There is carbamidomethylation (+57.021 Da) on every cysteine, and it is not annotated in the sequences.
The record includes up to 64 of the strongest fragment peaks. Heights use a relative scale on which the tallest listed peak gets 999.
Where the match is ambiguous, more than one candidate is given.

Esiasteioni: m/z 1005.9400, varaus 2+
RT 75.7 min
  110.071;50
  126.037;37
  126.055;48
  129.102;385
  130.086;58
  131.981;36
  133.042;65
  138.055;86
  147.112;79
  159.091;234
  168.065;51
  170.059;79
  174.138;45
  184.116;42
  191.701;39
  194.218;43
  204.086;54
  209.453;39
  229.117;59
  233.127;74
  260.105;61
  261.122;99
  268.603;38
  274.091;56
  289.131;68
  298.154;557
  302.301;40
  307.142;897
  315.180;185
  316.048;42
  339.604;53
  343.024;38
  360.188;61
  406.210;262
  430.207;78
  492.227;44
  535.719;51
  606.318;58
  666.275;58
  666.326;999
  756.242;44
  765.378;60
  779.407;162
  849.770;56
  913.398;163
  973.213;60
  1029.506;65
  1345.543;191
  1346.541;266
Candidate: WKDYNCDSYLPYVCK
Match probability: 0.99
Runners-up: none
Elemental formula: C91H127N21O27S2; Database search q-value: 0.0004; Observed mass: 2009.865 Da; Stretches of unproven order: W1-K2, Y4-D7, S8-Y9, P11-Y12
Peak annotations: [(666.33, "y5"), (307.14, "y2"), (298.15, "b2-NH3"), (129.10, "y1-H2O"), (1346.54, "b10 isotope"), (406.21, "y3"), (159.09, "imm W"), (1345.54, "b10"), (315.18, "b2"), (779.41, "y6"), (261.12, "internal-PY"), (147.11, "y1"), (430.21, "b3"), (233.13, "internal-PY-CO"), (289.13, "y2-H2O"), (133.04, "imm C(cam)"), (1029.51, "y8"), (260.11, "internal-VC"), (360.19, "internal-PYV"), (130.09, "y1-NH3")]

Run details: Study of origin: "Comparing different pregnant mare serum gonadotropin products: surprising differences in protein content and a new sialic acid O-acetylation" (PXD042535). Sample organism: Equus caballus. Sample details: material: pregnant mare serum gonadotropin product; product: company D. Digestion of the proteins employed trypsin. Instrument used: Q Exactive.